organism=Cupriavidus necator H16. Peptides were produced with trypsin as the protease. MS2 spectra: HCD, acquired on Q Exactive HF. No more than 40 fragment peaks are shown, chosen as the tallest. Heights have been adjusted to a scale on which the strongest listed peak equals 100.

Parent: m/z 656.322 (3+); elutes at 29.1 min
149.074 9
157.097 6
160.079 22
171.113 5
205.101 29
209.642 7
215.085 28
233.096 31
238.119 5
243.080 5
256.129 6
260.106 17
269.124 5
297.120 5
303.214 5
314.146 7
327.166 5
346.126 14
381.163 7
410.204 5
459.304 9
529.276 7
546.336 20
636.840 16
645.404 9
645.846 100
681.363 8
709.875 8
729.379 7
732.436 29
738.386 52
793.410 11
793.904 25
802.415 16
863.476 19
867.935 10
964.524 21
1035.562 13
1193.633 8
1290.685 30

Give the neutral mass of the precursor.
Mass (neutral) 1965.944 Da, computed as (m/z − 1.00728) × 3.

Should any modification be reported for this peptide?
No.

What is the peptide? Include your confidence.
MTMQGGAPGTATMSVSGVRK
Reliability: 99%

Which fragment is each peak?
int(GV) (157.10), a2 (205.10), b2-H2O (215.09), b2 (233.10), int(PGT-H2O) (238.12), int(PGT) (256.13), int(MQ) (260.11), y2 (303.21), int(QGGA) (314.15), int(APGT) (327.17), b3-H2O (346.13), y4 (459.30), y5 (546.34), y13-H2O++ (636.84), y6 (645.40), y13++ (645.85), y14++ (681.36), y15++ (709.88), y16-H2O++ (729.38), y7 (732.44), y16++ (738.39), y17-H2O++ (793.41), y17-NH3++ (793.90), y17++ (802.42), y8 (863.48), y18++ (867.94), y9 (964.52), y10 (1035.56), y12 (1193.63), y13 (1290.69)

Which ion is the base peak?
The ion y13++ gives the peak at m/z 645.846; it corresponds to the last 13 residues (PGTATMSVSGVRK), charge 2+.

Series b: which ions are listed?
b2.